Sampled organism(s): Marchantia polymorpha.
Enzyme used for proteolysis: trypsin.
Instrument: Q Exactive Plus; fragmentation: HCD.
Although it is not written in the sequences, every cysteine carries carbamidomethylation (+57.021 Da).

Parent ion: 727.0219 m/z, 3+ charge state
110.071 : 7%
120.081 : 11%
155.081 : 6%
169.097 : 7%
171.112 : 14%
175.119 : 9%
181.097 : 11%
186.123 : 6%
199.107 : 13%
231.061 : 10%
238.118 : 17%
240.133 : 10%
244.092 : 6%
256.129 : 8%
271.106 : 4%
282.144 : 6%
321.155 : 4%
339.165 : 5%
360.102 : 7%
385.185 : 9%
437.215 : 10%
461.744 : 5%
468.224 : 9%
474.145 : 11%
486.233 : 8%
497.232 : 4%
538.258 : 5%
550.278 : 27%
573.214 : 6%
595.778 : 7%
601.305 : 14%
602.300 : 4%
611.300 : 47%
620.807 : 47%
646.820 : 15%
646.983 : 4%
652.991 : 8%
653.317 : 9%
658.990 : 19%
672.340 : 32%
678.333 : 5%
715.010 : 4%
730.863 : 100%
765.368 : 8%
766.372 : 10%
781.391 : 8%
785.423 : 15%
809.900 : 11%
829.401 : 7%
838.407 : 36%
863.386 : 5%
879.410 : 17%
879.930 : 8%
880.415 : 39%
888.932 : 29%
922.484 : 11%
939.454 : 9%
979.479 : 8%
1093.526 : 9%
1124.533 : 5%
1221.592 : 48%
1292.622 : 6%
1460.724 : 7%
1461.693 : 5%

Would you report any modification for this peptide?
No, none to report.

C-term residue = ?
Arginine, symbol R.

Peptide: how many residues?
It has 23 residues.

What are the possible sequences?
FGPTTGGTPAAPSDHLAGSNAPR
Posterior probability: 99%
Also possible: -

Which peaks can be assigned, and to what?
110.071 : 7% imm H
120.081 : 11% imm F
155.081 : 6% GP internal
169.097 : 7% PA internal
171.112 : 14% PT-CO internal
175.119 : 9% y1
181.097 : 11% PT-H2O internal
186.123 : 6% n/a
199.107 : 13% PT internal
231.061 : 10% n/a
238.118 : 17% GPT-H2O internal
240.133 : 10% PAA internal
244.092 : 6% n/a
256.129 : 8% GPT internal
271.106 : 4% n/a
282.144 : 6% n/a
321.155 : 4% n/a
339.165 : 5% n/a
360.102 : 7% n/a
385.185 : 9% b4-H2O
437.215 : 10% DHLA internal
461.744 : 5% y9++
468.224 : 9% n/a
474.145 : 11% n/a
486.233 : 8% b5-H2O
497.232 : 4% n/a
538.258 : 5% n/a
550.278 : 27% n/a
573.214 : 6% n/a
595.778 : 7% n/a
601.305 : 14% y6
602.300 : 4% y12-H2O++
611.300 : 47% y12++
620.807 : 47% n/a
646.820 : 15% y13++
646.983 : 4% n/a
652.991 : 8% n/a
653.317 : 9% n/a
658.990 : 19% y21+++
672.340 : 32% y7
678.333 : 5% n/a
715.010 : 4% n/a
730.863 : 100% y15++
765.368 : 8% n/a
766.372 : 10% n/a
781.391 : 8% y16++
785.423 : 15% y8
809.900 : 11% y17++
829.401 : 7% y18-H2O++
838.407 : 36% y18++
863.386 : 5% n/a
879.410 : 17% n/a
879.930 : 8% y19-H2O++
880.415 : 39% y19-NH3++
888.932 : 29% y19++
922.484 : 11% y9
939.454 : 9% y20++
979.479 : 8% y21-NH3++
1093.526 : 9% n/a
1124.533 : 5% y11
1221.592 : 48% y12
1292.622 : 6% y13
1460.724 : 7% y15
1461.693 : 5% n/a
Probable second peptide in the scan: DDENVNSQPFMR, charge 2, m/z 726.32; its peaks: b2 231.061, b3 360.102, b4 474.145, y4 550.278, b5 573.214, y5 678.333, y6 765.368, y7 879.410